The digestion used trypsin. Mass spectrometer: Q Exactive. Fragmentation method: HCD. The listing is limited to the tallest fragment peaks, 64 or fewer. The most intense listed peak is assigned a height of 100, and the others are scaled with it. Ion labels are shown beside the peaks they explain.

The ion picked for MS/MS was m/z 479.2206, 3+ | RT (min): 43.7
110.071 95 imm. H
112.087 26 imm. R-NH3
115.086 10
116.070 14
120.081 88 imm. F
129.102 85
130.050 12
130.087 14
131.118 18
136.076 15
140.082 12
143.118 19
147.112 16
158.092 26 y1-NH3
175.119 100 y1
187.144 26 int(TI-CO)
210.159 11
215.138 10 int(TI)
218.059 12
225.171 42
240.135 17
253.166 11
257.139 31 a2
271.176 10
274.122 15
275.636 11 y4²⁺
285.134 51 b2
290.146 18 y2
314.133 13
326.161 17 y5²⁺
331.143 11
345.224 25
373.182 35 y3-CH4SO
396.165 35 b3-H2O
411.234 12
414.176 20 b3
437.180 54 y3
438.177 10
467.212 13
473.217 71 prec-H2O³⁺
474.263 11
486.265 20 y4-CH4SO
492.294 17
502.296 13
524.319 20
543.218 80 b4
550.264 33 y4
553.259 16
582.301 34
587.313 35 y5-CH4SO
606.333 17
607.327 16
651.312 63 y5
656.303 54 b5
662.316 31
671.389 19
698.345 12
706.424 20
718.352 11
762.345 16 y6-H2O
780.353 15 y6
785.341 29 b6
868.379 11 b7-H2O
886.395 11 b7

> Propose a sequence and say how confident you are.
#1 HFEELETIM(ox)DR [99%]

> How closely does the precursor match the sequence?
Error -3.4 ppm vs. calculated m/z 479.2223.

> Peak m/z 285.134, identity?
m/z 285.134 is b2: the first 2 residues (HF), charge 1+.

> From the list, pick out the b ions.
b2, b3, b4, b5, b6 and b7.

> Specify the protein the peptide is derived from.
SWI/SNF complex subunit SMARCC1 (SMARCC1, Q92922), residues 913 to 923 (other genes whose proteins hold it: 1).